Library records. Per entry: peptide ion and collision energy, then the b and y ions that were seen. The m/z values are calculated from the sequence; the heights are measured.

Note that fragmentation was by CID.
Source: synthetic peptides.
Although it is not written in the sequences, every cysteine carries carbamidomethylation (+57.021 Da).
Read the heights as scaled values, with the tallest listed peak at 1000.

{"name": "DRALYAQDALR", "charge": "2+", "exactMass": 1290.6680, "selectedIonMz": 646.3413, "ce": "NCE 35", "mz": [1117.564,1020.547,1004.480,949.510,933.442,836.426,818.416,690.357,673.363,619.320,602.326,588.828,559.285,502.743,475.259,474.267,467.225,456.257,409.711,359.240,345.682,343.172,337.185,310.164,301.666,288.203,272.135], "intensity": [63,91,36,35,318,86,74,17,58,18,29,1000,5,5,3,14,8,17,3,257,1,7,1,2,1,7,22], "ion": ["b10","y9","b9","y8","b8","y7","b7","b6","y6","b5","y5","y10^2","b10^2","b9^2","y8^2","y4","b8^2","b4","b7^2","y3","b6^2","b3","y6^2","b5^2","y5^2","y2","b2"]}

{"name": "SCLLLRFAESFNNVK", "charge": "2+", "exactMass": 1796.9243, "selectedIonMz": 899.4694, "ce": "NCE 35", "mz": [1651.826,1552.758,1550.869,1438.715,1437.785,1324.701,1324.672,1211.617,1177.603,1090.571,1055.516,961.529,908.447,890.492,837.410,826.417,776.882,775.938,743.423,719.861,719.396,708.367,662.854,662.840,621.336,606.312,589.305,587.322,545.789,528.261,481.268,474.267,474.238,445.749,419.209,361.154,360.224], "intensity": [199,258,8,192,63,395,395,74,285,1000,150,520,67,938,199,431,316,112,263,176,176,468,24,24,122,22,54,56,20,35,5,147,147,14,8,95,56], "ion": ["b14","b13","y13","b12","y12","y11","b11","y10","b10","b9","y9","b8","y8","b7","y7","b14^2","b13^2","y13^2","b6","b12^2","y12^2","y6","y11^2","b11^2","y5","y10^2","b10^2","b5","b9^2","y9^2","b8^2","y4","b4","b7^2","y7^2","b3","y3"]}

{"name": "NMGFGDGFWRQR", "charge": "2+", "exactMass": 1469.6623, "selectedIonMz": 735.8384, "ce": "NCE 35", "mz": [1356.627,1296.558,1225.586,1168.565,1168.499,1021.496,1012.398,964.475,849.448,826.319,792.426,679.250,678.817,648.783,645.358,622.229,613.297,584.786,511.252,507.202,482.741,459.279,450.181,425.228,303.178,303.112,246.091], "intensity": [1,95,8,54,54,12,16,10,615,10,16,142,142,47,43,156,138,64,29,23,18,30,34,1000,119,119,47], "ion": ["y11","b11","y10","y9","b10","y8","b9","y7","y6","b8","y5","b7","y11^2","b11^2","y4","b6","y10^2","y9^2","y8^2","b5","y7^2","y3","b4","y6^2","y2","b3","b2"]}

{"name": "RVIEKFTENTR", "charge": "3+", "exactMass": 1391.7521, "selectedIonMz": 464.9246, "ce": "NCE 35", "mz": [1236.658,1137.590,1024.506,1003.557,895.463,874.515,773.467,767.368,626.398,620.300,618.833,609.828,569.299,519.252,512.757,502.282,498.303,448.235,437.761,390.210,387.237,384.188,369.261,313.703,310.654,276.167,260.130,256.177,185.134,175.119], "intensity": [1,1,4,1,13,3,23,307,679,1000,87,74,33,512,13,66,456,110,124,274,572,156,265,22,43,44,2,33,20,50], "ion": ["y10","y9","y8","b8","y7","b7","b6","y6","b5","y5","y10^2","b10^2","y9^2","y4","y8^2","b8^2","b4","y7^2","b7^2","y3","b6^2","y6^2","b3","b5^2","y5^2","y2","y4^2","b2","b3^2","y1"]}

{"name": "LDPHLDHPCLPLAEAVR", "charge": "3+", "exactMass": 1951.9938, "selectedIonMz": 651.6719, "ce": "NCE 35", "mz": [1377.694,1262.667,1198.567,1125.609,1085.483,1028.556,925.453,920.462,889.948,868.525,862.949,840.414,828.400,814.422,804.896,755.441,745.893,740.374,704.856,691.341,689.351,658.388,563.308,545.304,543.245,514.781,474.267,463.230,434.766,378.224,346.174,345.224,326.171,274.187,273.156,229.118], "intensity": [6,14,23,43,11,24,12,38,16,96,964,22,309,173,16,509,264,35,35,81,139,39,1000,102,230,16,46,84,20,143,12,36,15,8,5,47], "ion": ["y12","y11","b10","y10","b9","y9","b8","y16^2","b16^2","y8","y15^2","b15^2","b7","y14^2","b14^2","y7","y13^2","b13^2","b12^2","b6","y12^2","y6","y10^2","y5","b9^2","y9^2","y4","b4","y8^2","y7^2","b6^2","y3","b3","y2","y5^2","b2"]}

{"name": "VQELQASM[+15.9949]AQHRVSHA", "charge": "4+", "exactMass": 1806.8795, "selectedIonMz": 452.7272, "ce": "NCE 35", "mz": [1139.537,974.461,905.470,903.424,859.923,834.433,791.394,790.884,756.389,726.362,706.374,698.344,669.820,669.357,620.293,605.791,598.320,573.618,570.278,570.272,527.932,527.591,526.756,498.921,484.577,470.261,465.898,453.239,446.883,417.720,413.214,380.517,357.177,351.507,314.146,302.495,278.816,228.134,207.111,190.443,157.577], "intensity": [1,1,1,1,1,1,4,1,2,26,10,1,103,103,3,570,87,90,537,537,1000,666,183,15,55,83,1,2,2,32,9,138,58,15,6,4,1,207,1,1,1], "ion": ["y10","b9","y8","b8","b15^2","y7","b14^2","y14^2","b7","y13^2","y6","b12^2","y12^2","b6","b11^2","y11^2","b5","b15^3","y15^3","y10^2","b14^3","y14^3","y9^2","b13^3","y13^3","b4","b12^3","y8^2","y12^3","y7^2","y4","y10^3","b3","y9^3","y3","y8^3","y7^3","b2","y4^2","y5^3","y3^2"]}

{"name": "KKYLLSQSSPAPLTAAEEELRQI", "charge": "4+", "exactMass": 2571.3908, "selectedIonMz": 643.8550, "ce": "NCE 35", "mz": [1300.726,1272.679,1203.673,1159.595,1158.608,1157.126,1058.548,1035.583,1022.534,1020.534,987.511,963.992,958.012,948.551,920.476,916.473,893.491,861.519,856.447,828.970,812.931,793.451,787.431,771.753,769.415,757.932,733.461,720.888,719.719,707.409,682.025,658.388,650.867,646.429,639.011,602.340,595.996,580.301,566.822,552.982,533.345,529.346,529.303,518.295,505.624,494.259,474.779,471.942,458.740,434.247,431.263,420.261,416.262,401.896,394.219,378.217,367.234,323.718,316.855,287.845,267.176,265.176,260.160,257.197,245.158,216.148], "intensity": [1,3,11,8,5,56,12,10,825,1,63,7,308,5,5,155,748,10,83,824,30,1000,301,65,98,329,20,134,729,222,342,330,20,4,1,252,531,95,23,682,6,638,638,61,114,59,16,19,65,27,14,13,658,12,38,1,10,3,3,5,1,6,388,4,7,9], "ion": ["b12","y11","b11","y10","y21^2","b21^2","y9","b9","b19^2","y19^2","y8","y18^2","b18^2","b8","y17^2","y7","b17^2","b7","y16^2","b16^2","y15^2","b15^2","y6","b21^3","y14^2","b14^2","b6","y13^2","b20^3","b13^2","b19^3","y5","b12^2","b5","b18^3","b11^2","b17^3","y10^2","b10^2","b16^3","b4","y4","b15^3","b9^2","b14^3","y8^2","b8^2","b13^3","y7^2","b12^3","b7^2","b3","y3","b11^3","y6^2","b10^3","b6^2","b5^2","b8^3","b7^3","b4^2","y4^2","y2","b2","b6^3","b5^3"]}

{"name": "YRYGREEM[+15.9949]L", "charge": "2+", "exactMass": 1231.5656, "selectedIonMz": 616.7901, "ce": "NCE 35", "mz": [1069.510,954.443,913.408,825.400,750.345,696.358,693.324,551.243,540.257,537.222,535.258,483.235,477.725,457.208,413.204,408.180,348.682,320.172,279.137], "intensity": [2,22,293,14,87,74,4,429,34,13,46,65,1000,24,229,17,56,177,43], "ion": ["y8","b7","y7","b6","y6","b5","y5","b8^2","b4","y4","y8^2","b3","b7^2","y7^2","b6^2","y3","b5^2","b2","y2"]}

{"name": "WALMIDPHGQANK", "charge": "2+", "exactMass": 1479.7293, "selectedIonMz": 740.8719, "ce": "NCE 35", "mz": [1334.631,1294.657,1223.620,1220.588,1149.551,1110.536,1021.492,979.496,964.471,866.411,827.412,751.385,730.359,667.819,654.332,647.832,615.332,612.314,575.279,555.772,517.273,511.250,502.248,490.251,460.251,376.196,371.208,332.193,261.156,258.124], "intensity": [31,5,65,33,46,223,19,332,71,436,6,1000,405,26,50,81,139,380,7,62,114,5,162,21,15,10,184,26,18,96], "ion": ["b12","y12","y11","b11","b10","y10","b9","y9","b8","y8","b7","y7","b6","b12^2","y6","y12^2","b5","y11^2","b10^2","y10^2","y5","b9^2","b4","y9^2","y4","y7^2","b3","y3","y2","b2"]}

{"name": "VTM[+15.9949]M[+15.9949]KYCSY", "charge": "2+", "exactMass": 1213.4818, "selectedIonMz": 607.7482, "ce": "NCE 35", "mz": [592.207,558.214,517.211,507.690,495.194,473.695,434.172,429.144,393.680,348.159,312.148,269.113,201.123,182.081], "intensity": [68,605,618,1000,104,125,3,193,16,29,2,273,52,46], "ion": ["y4","y8^2","b8^2","y7^2","b4","b7^2","y6^2","y3","b6^2","b3","b5^2","y2","b2","y1"]}